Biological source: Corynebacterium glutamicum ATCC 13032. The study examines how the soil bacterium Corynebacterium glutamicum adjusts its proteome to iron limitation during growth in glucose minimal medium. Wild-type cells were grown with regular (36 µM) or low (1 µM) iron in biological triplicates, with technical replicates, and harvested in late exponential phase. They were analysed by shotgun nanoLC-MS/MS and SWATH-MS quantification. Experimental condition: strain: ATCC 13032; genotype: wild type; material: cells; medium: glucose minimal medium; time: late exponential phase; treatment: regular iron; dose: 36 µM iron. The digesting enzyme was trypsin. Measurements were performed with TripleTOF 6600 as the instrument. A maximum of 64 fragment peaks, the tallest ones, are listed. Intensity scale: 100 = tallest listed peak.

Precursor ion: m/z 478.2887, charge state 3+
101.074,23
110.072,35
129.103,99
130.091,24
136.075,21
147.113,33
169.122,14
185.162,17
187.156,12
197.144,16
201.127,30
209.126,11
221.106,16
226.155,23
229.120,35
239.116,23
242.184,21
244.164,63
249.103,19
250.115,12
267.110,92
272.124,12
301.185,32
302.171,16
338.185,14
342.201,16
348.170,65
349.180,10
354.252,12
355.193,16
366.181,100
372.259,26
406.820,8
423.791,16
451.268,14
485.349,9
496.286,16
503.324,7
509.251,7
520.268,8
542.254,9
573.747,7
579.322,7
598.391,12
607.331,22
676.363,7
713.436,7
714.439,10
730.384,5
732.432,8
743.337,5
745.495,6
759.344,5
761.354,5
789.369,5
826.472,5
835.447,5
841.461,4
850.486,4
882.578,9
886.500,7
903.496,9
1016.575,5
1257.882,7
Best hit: HEVLQLDLLKPK
Confidence: very high, 99%
Share of listed intensity explained: 55%
Backbone bonds with an ion: 8 of 11
Source protein: ABC-type transporter, ATPase component (Cgl1562, Q8NQ77)
Taxon: Corynebacterium glutamicum
Measured neutral mass: 1431.844 Da
Residues whose order the peaks leave open: H1-E2, L4-Q5, L6-D7
Fragment annotation: 110.072 imm(H), 129.103 y1-H2O, 147.113 y1, 226.155 y2-H2O, 229.120 internal EV, 239.116 a2, 244.164 y2, 249.103 b2-H2O, 267.110 b2, 338.185 a3, 348.170 b3-H2O, 354.252 y3-H2O, 366.181 b3, 372.259 y3, 485.349 y4, 607.331 b5, 835.447 b7